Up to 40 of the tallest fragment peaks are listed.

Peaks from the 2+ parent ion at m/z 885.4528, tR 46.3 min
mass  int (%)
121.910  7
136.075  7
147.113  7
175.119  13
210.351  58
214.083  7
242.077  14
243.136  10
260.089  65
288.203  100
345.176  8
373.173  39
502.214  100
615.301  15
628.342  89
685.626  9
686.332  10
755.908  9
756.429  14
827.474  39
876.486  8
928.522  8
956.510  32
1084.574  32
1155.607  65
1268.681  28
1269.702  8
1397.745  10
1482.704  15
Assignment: (cam)-SDIEIAQEAKPQDIR (confidence 0.75)
Precursor neutral mass: 1768.891 Da
Fragment matches: [(175.119, "y1"), (288.203, "y2"), (628.342, "y5"), (756.429, "y6"), (827.474, "y7"), (956.510, "y8"), (1084.574, "y9"), (1155.607, "y10"), (1268.681, "y11"), (1397.745, "y12"), (755.908, "y13++"), (260.089, "b2"), (373.173, "b3"), (502.214, "b4"), (615.301, "b5"), (686.332, "b6"), (1482.704, "b13"), (242.077, "b2-H2O"), (345.176, "a3"), (243.136, "internal IE")]

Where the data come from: This sample is of Clostridioides difficile 630 origin. Sample details: strain: 630; material: spores; extract: total spore proteins, urea 8 M. Digestion protease: trypsin. Instrument: Q Exactive HF (fragmentation by HCD).